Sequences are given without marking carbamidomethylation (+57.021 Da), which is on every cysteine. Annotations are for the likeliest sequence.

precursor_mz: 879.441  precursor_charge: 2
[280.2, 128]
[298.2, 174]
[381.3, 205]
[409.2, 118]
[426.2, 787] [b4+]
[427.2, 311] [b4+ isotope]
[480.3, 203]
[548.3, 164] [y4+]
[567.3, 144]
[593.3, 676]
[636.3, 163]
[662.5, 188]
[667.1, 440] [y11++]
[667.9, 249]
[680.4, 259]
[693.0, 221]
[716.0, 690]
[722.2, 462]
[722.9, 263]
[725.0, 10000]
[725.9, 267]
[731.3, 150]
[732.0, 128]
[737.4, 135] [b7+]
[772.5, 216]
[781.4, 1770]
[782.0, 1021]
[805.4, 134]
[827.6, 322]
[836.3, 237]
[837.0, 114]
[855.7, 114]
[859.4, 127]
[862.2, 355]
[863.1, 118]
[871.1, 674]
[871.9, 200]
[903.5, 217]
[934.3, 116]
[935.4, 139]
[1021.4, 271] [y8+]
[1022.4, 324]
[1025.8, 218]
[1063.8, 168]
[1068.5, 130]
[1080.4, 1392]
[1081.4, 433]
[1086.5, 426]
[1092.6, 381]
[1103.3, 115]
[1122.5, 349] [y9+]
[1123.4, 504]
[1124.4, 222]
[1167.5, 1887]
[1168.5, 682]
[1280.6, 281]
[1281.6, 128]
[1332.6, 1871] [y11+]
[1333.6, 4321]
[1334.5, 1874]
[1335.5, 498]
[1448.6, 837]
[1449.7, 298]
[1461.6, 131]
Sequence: SPLQPITSEQEEIMR - 0.90
Mods: none | Elemental formula: C74H124N20O27S | Share of listed intensity explained: 11% | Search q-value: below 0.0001 | Source protein: 4-hydroxy-2-oxoglutarate aldolase, mitochondrial (A0A8W8J396) | Position in protein: 315-329 | Taxon: Magallana gigas | Measured neutral mass: 1756.867 Da | Stretches of unproven order: S1-Q4, P5-I6, S8-E11, E12-R15

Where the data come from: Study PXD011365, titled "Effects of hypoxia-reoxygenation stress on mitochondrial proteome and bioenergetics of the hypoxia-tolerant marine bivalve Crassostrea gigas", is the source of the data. Taxon: Magallana gigas. Sample details: material: gill mitochondria; extract: phosphoprotein-enriched mitochondrial proteins. The proteins underwent trypsin digestion. The fragment scans are low resolution (about ±0.5 m/z).